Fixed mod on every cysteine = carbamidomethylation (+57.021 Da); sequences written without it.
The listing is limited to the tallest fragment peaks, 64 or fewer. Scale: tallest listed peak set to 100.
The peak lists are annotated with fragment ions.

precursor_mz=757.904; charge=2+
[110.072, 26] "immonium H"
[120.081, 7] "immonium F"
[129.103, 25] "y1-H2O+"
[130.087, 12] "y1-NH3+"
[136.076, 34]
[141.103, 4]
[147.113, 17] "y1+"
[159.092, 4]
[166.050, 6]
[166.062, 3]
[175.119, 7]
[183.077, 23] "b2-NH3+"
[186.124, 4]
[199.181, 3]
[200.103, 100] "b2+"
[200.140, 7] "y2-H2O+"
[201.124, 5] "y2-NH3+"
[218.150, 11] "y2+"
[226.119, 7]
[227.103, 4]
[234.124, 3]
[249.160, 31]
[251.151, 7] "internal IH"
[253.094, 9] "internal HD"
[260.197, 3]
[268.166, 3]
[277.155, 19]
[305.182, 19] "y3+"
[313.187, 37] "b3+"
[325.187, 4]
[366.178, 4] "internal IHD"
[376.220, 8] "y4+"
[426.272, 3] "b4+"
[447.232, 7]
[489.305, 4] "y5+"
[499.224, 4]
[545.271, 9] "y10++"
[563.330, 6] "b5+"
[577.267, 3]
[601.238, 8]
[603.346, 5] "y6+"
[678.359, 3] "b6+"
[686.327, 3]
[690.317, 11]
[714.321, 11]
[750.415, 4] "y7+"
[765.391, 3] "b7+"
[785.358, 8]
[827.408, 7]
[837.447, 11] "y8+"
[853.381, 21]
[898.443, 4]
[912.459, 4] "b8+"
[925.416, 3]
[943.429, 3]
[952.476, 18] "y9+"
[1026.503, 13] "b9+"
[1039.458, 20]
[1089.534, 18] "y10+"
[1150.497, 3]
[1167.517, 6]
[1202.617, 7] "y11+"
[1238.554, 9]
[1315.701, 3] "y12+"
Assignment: AQIIHDSFNLASAK (99%)
Molecular formula: C67H107N19O21 | Calculated mass: 1513.7889 Da | Matched intensity: 61% | Bond coverage: 12 of 13 | From protein: Aminopeptidase N (Anpep, P97449) | Location: 658-671 | Taxon: Mus musculus | Order not shown by the fragments: A1-Q2

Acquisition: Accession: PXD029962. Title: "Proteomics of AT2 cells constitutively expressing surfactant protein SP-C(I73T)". Origin (species): Mus musculus. Conditions of this sample: strain: C57BL/6J; material: isolated lung alveolar type 2 cells; genotype: wild type (WT/CreERT). The protease here was trypsin. How were the spectra acquired? On Q Exactive HF, using HCD.